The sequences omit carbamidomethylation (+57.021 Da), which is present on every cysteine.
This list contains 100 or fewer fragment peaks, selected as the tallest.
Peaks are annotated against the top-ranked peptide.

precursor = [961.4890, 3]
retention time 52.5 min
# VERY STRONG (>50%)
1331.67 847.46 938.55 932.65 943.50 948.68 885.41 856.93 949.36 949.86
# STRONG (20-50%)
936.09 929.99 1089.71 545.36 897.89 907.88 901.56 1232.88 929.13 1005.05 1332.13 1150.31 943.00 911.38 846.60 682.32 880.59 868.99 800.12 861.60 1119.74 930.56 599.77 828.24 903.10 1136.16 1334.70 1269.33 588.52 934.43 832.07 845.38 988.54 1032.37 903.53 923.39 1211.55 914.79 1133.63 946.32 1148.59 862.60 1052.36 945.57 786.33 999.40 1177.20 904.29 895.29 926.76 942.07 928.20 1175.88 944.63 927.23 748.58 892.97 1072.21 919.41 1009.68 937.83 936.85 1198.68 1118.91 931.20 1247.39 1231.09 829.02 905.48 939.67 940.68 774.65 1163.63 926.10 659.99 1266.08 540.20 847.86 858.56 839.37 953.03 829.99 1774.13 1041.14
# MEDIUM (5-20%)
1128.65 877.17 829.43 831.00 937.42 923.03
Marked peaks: 932.65: y(9) | 943.50: y(19)(2+) | 897.89: b(16)(2+) | 868.99: y(25)(3+) | 861.60: y(8) | 599.77: b(10)(2+) | 588.52: y(12)(2+) | 845.38: b(15)-18(2+) | 923.39: y(26)(3+) | 926.76: b(17)(2+) | 1175.88: y(12) | 748.58: y(7) | 1198.68: b(10) | 1118.91: b(21)(2+)
Peptide call: DYNSDQKFSISTYSASGVALTSTALKK
ID confidence: 90%
Modified residues: none; Molecular formula: C126H200N32O45; Monoisotopic mass: 2881.4345 Da; Error: +3.7 ppm; Share of listed intensity explained: 15%; Bonds covered: 11 of 26; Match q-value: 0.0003; Precursor neutral mass: 2881.445 Da; Stretches of unproven order: N3-F8, S9-I10, S11-A15, S22-K27

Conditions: Biological source: Arabidopsis thaliana. The sample: strain: Col-0; material: seedlings; time: 12 days growth; extract: Strep-Tactin affinity purification of TST-AGO1 complexes. The digest was prepared with trypsin. Mass spectrometer: Orbitrap Fusion. Fragmentation method: CID. Low-resolution MS/MS; allow 0.5 m/z on fragment masses.